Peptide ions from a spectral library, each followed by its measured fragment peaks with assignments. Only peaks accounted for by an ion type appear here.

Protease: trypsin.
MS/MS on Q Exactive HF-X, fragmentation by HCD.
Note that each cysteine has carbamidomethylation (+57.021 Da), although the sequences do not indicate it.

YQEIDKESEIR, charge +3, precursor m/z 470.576
101.073:19 = imm Q
102.057:7 = imm E
136.078:100 = imm Y
175.122:31 = y1
244.133:5 = y4-NH3^2+
275.106:6 = b2-NH3
288.207:19 = y2
292.134:11 = b2
381.219:8 = y6^2+
495.272:7 = y8^2+
504.285:15 = y4
550.792:13 = y9-H2O^2+
559.797:13 = y9^2+
614.821:8 = y10-H2O^2+
615.314:29 = y5-H2O
623.826:5 = y10^2+
633.330:16 = y5
761.429:7 = y6
876.449:12 = y7
Assignment confidence: confident

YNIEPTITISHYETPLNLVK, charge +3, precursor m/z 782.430
110.073:2 = imm H
129.104:6 = y1-H2O
130.088:4 = y1-NH3
136.078:65 = imm Y
147.115:9 = y1
171.115:4 = internal PT-CO
181.100:5 = internal PT-H2O
187.147:2 = internal TI-CO
199.111:5 = internal PT
200.142:7 = internal NI-CO
201.126:2 = internal IS
215.142:7 = internal TI
228.137:7 = internal NI
243.137:7 = internal IE
246.185:7 = y2
250.122:7 = a2
261.091:17 = b2-NH3
278.117:100 = b2
294.185:4 = internal PTI-H2O
312.196:2 = internal PTI
325.191:6 = internal PLN
357.180:4 = internal NIE
359.269:4 = y3
363.209:2 = a3
374.176:2 = b3-NH3
391.203:18 = b3
413.246:5 = internal PTIT
473.315:4 = y4
492.252:4 = a4
503.220:4 = b4-NH3
520.245:7 = b4
607.342:3 = y10^2+
650.856:2 = y11^2+
683.454:9 = y6
757.925:8 = y13^2+
784.504:4 = y7
814.469:3 = y14^2+
814.967:4 = y14^2+ iso1
864.992:3 = y15^2+
865.496:5 = y15^2+ iso1
904.513:4 = y16-H2O^2+
913.521:64 = y16^2+
969.037:10 = y17-H2O^2+
969.535:14 = y17-NH3^2+
978.043:13 = y17^2+
1034.584:10 = y18^2+
1076.611:8 = y9
1091.607:3 = y19^2+
1213.673:6 = y10
1300.708:12 = y11
1514.846:5 = y13
Assignment confidence: confident

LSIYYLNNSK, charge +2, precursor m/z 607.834
129.104:34 = y1-H2O
130.088:8 = y1-NH3
136.078:19 = imm Y
147.115:20 = y1
173.131:100 = a2
183.116:11 = b2-H2O
201.126:66 = b2
296.201:26 = b3-H2O
348.192:10 = y3
462.238:23 = y4
738.389:47 = y6
901.453:53 = y7
1014.545:16 = y8
1101.570:13 = y9
Assignment confidence: confident